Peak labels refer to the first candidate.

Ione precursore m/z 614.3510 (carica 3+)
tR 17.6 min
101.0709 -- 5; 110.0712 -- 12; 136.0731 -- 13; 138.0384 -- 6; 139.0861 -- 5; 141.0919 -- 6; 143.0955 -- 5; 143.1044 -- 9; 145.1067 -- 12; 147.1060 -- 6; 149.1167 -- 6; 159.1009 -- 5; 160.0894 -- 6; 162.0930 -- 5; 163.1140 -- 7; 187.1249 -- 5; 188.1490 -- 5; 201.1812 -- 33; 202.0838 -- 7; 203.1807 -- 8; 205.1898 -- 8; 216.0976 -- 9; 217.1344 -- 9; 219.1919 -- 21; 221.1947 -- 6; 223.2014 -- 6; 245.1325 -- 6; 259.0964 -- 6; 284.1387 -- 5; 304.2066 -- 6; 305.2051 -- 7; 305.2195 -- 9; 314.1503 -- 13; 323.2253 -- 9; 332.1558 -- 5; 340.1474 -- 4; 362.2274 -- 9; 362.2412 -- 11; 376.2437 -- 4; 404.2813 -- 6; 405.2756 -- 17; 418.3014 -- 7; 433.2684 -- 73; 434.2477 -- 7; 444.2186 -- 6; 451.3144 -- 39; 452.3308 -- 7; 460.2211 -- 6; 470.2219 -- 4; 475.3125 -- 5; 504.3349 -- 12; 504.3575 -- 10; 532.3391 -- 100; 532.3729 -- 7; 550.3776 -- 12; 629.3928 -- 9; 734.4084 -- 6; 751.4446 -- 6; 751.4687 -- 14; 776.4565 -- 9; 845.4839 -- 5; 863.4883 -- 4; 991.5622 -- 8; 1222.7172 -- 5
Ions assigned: imm. Q = 101.0709 | internal SQ = 216.0976 | internal PFS-H2O = 314.1503 | internal PFS = 332.1558 | b(1) = 362.2274 | a(2) = 405.2756 | b(2) = 433.2684 | y(1) = 451.3144 | a(3) = 504.3349 | b(3) = 532.3391 | y(2)-H2O = 532.3729 | y(2) = 550.3776 | b(4) = 629.3928 | y(4) = 751.4687 | b(5) = 776.4565 | b(6)-H2O = 845.4839 | b(6) = 863.4883 | b(7) = 991.5622
Candidate peptides:
1) [iTRAQ8plex]-GAVPFSQVSNVK[iTRAQ8plex] (99%)
Precursor mass error: -19.3 ppm
Explained intensity: 50%
Bonds covered: 10 of 11
Source protein: Inositol-tetrakisphosphate 1-kinase (Ahy_A01g001989, A0A445EPW6)
Organism: Arachis hypogaea

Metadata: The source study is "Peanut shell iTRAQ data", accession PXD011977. The sample under study is from Arachis hypogaea. Experimental condition: run type: fraction series; material: shell; extract: high-pH reversed-phase peptide fraction; itraq channels: mixed treatment conditions. Protease: trypsin. MS/MS acquired on TripleTOF 5600.